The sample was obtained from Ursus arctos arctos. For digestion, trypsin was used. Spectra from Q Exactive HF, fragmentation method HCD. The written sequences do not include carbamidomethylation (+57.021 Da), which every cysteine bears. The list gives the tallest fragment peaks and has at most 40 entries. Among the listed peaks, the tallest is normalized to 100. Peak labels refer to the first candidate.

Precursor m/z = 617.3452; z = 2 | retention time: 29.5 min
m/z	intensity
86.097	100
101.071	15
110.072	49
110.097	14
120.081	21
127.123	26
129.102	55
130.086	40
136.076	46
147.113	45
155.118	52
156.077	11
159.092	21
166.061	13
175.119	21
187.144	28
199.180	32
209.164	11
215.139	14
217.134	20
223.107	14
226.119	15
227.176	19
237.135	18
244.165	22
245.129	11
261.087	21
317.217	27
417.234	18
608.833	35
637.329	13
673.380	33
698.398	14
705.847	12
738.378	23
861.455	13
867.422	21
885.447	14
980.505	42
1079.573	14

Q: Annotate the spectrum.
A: y1 +K = 147.113 | y3 +GL = 317.217 | y8 = 867.422 | y9 +L = 980.505 | y10 +V = 1079.573 | b1 +[Delta:H(2)C(2)]-K = 155.118 | y1-18 = 129.102 | y1-17 = 130.086 | a1 = 127.123 | prec-17(2+) = 608.833 | imm(L/I) = 86.097 | imm(F) = 120.081

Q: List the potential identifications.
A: [Delta:H(2)C(2)]-KVLNSFSDGLK
How sure: 90%

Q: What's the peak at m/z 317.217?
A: It is y3 at m/z 317.217: the last 3 residues (GLK), charge 1+.

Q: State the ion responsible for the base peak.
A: m/z 86.097 is labelled imm(L/I), which refers to the immonium ion of leucine or isoleucine.